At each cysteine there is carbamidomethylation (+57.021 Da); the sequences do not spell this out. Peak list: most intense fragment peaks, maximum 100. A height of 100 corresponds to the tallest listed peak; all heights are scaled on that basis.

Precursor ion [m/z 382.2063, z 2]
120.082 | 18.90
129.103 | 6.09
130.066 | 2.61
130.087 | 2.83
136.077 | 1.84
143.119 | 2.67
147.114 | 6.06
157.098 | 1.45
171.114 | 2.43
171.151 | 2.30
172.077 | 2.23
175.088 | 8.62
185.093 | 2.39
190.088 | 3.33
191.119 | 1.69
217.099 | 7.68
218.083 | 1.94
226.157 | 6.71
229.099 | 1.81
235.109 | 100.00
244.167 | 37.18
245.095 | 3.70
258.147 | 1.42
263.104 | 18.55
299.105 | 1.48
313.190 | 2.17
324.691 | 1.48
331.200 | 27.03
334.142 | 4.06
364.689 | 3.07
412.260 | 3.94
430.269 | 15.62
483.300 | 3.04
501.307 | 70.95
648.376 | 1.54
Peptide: DFAVSPK
ID confidence: almost certain, 99%
Molecular formula: C35H54N8O11
Bond coverage: 6 of 6
Source protein: Succinyl-CoA:3-ketoacid coenzyme A transferase 1, mitochondrial (OXCT1, P55809)
Position in protein: 505-511
Organism: Homo sapiens
Measured neutral mass: 762.398 Da
Order not shown by the fragments: none
Ion assignments: 120.08 (F immonium); 129.10 (y1-H2O); 130.09 (y1-NH3); 143.12 (AV-CO internal); 147.11 (y1); 157.10 (SP-CO internal); 171.11 (AV internal); 185.09 (SP internal); 226.16 (y2-H2O); 235.11 (a2); 244.17 (y2); 245.10 (b2-H2O); 258.15 (AVS internal); 263.10 (b2); 313.19 (y3-H2O); 324.69 (y6^2+); 331.20 (y3); 334.14 (b3); 412.26 (y4-H2O); 430.27 (y4); 483.30 (y5-H2O); 501.31 (y5); 648.38 (y6)

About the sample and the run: This sample is of Homo sapiens origin. For these spectra the fragmentation method was HCD.